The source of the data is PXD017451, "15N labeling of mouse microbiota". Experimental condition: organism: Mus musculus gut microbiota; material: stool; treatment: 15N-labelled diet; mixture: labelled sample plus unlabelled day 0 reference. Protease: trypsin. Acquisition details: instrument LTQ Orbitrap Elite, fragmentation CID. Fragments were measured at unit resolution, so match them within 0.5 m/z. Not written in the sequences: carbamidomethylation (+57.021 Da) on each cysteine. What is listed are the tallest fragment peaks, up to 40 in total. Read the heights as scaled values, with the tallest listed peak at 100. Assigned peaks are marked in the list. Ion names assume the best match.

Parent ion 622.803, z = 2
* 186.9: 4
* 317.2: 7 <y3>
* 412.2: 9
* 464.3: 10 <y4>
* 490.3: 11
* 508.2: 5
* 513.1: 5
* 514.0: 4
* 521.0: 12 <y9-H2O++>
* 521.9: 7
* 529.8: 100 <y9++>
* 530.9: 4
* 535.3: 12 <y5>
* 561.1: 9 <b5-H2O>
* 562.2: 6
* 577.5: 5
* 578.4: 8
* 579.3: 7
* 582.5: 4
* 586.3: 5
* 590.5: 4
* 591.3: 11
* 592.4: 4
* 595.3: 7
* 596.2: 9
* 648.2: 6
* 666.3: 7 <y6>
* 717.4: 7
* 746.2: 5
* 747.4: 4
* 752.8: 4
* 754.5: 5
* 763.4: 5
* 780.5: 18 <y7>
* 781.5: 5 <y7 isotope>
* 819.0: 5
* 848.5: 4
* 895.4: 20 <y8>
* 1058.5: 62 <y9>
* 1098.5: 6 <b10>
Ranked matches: {"SVYDNMAFGLK": "almost certain"}
Modified residues: none
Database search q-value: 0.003
Cleavage: one end was not made by the enzyme